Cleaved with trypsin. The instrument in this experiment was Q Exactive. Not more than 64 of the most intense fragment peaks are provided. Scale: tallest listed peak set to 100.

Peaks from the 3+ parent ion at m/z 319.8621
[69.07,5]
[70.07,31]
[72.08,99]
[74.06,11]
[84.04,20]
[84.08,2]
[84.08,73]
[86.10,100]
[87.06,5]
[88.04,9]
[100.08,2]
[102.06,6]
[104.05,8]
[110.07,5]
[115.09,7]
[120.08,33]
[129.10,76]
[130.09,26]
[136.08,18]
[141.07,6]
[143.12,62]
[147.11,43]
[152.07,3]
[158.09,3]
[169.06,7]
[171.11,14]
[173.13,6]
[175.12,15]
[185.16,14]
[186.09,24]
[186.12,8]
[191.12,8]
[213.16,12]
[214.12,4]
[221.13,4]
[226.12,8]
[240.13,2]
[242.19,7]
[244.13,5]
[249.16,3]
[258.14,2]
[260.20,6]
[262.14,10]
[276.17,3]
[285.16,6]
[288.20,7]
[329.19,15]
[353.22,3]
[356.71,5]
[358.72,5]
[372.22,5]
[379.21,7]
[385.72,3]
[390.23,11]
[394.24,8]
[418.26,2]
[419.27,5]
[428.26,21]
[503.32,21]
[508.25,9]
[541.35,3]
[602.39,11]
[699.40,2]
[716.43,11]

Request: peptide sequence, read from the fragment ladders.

The uncharged mass of the precursor at m/z 319.8621 (3+) is 956.564 Da.

y ladder, read from the C-terminal end, beginning with water plus a proton (19.018):
y1 147.11: +128.09 = K
y2 262.14: +115.03 = D
y3 390.23: +128.09 = K
y4 503.32: +113.09 = L/I
y5 602.39: +99.07 = V
y6 716.43: +114.04 = N
Delta mass, final y ion to intact peptide (MH+): 241.14 = maybe L/I + Q; order not shown

The steps fix (241.14 Da)NVLKDK, where a mass stands for residues that they leave open. Leu and Ile weigh the same, so both are written L.

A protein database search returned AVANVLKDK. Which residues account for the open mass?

241.14: AVA, 241.143 by calculation
Peptide mass: 956.565 Da (calculated).

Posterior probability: 99%
Matched peaks:
y1: 147.11
y1^2+: 74.06
y2: 262.14
y3: 390.23
y4: 503.32
y5: 602.39
y6: 716.43
y6^2+: 358.72
y7^2+: 394.24
b2: 171.11
y1-H2O: 129.10
y1-NH3: 130.09
y2-H2O: 244.13
y3-H2O: 372.22
y6-NH3: 699.40
y7-NH3^2+: 385.72
a2: 143.12
internal-AN-CO: 158.09
internal-VL-CO: 185.16
internal-AN: 186.09
internal-NV-CO: 186.12
internal-VL: 213.16
internal-NV: 214.12
internal-LK: 242.19
internal-VAN: 285.16
immonium V: 72.08
immonium K-NH3: 84.08
immonium L/I: 86.10
immonium N: 87.06
immonium D: 88.04